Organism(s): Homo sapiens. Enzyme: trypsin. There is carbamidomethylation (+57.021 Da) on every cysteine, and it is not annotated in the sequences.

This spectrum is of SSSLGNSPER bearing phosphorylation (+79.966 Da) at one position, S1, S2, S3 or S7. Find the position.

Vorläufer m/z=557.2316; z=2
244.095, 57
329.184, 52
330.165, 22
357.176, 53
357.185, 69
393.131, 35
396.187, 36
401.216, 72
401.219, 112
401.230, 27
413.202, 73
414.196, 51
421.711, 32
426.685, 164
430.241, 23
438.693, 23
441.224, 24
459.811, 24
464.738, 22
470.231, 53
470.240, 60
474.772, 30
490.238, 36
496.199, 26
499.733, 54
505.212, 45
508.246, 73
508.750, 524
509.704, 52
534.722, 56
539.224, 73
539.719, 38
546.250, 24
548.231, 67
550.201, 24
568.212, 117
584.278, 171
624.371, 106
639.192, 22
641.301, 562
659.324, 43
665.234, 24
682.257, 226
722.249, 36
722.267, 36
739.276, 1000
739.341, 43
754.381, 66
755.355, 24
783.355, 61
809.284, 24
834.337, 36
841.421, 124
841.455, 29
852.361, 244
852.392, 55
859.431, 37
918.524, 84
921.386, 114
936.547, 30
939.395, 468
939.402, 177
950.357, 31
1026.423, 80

The signal assigned to y5 at 682.257, y6 at 739.276 and y7 at 852.361 is compatible with S7 and not with S3. On the basis of y6 at 739.276, y7 at 852.361 and y8 at 939.395, the site that fits is S7, not S2. What is seen for y6 at 739.276, y7 at 852.361 and y8 at 939.395 fits S7 and does not fit S1. The residue carrying it is S7: SSSLGNS(+79.97)PER.

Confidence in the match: very high, 99%
Peak assignments:
y6: 739.276
y6-H3PO4: 641.301
y8: 939.395
y7: 852.361
y5: 682.257
y5-H3PO4: 584.278
y7 2+: 426.685
y8-H3PO4: 841.421
y4: 568.212
y8-H2O: 921.386
y9: 1026.423
precursor-H3PO4 2+: 508.246
y3: 401.216
precursor-H2O 2+: 548.231
y7-H3PO4: 754.381
y4-H3PO4: 470.240
b3-H2O: 244.095
b4-H2O: 357.176
b5-H2O: 414.196
y6-NH3: 722.249
y7-H2O: 834.337
y4-H2O: 550.201
y5-NH3: 665.234
b6: 546.250